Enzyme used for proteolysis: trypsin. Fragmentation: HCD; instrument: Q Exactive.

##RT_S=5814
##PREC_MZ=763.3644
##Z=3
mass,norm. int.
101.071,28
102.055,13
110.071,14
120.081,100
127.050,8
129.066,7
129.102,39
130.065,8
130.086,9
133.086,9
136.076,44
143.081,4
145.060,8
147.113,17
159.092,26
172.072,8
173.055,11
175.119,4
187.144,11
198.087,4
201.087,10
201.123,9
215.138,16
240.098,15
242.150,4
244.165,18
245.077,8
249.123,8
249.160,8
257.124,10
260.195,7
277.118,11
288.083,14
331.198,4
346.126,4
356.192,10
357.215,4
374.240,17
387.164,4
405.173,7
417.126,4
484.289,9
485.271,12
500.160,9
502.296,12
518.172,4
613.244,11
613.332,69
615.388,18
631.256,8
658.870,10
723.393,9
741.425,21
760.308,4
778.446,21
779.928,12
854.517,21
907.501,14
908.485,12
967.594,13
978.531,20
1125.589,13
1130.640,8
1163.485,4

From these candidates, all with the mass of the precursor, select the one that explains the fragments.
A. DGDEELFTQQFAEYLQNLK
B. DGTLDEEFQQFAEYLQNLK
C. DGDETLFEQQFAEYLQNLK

Answer: C (DGDETLFEQQFAEYLQNLK). Counting the matched b and y ions gives 13 for A, 13 for B and 15 for C.

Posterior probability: 0.99
Assigned peaks: 147.113 = y1, 260.195 = y2, 374.240 = y3, 502.296 = y4, 615.388 = y5, 778.446 = y6, 907.501 = y7, 978.531 = y8, 1125.589 = y9, 173.055 = b2, 288.083 = b3, 417.126 = b4, 518.172 = b5, 631.256 = b6, 1163.485 = b10, 129.102 = y1-H2O, 130.086 = y1-NH3, 357.215 = y3-NH3, 484.289 = y4-H2O, 485.271 = y4-NH3, 500.160 = b5-H2O, 613.244 = b6-H2O, 760.308 = b7-H2O, 145.060 = a2, 187.144 = internal TL-CO, 201.087 = internal AE, 215.138 = internal TL, 242.150 = internal LQ, 245.077 = internal DE, 249.123 = internal FE-CO, 257.124 = internal QQ, 277.118 = internal FE, 346.126 = internal DET, 356.192 = internal LQN, 101.071 = immonium Q, 102.055 = immonium E, 120.081 = immonium F, 136.076 = immonium Y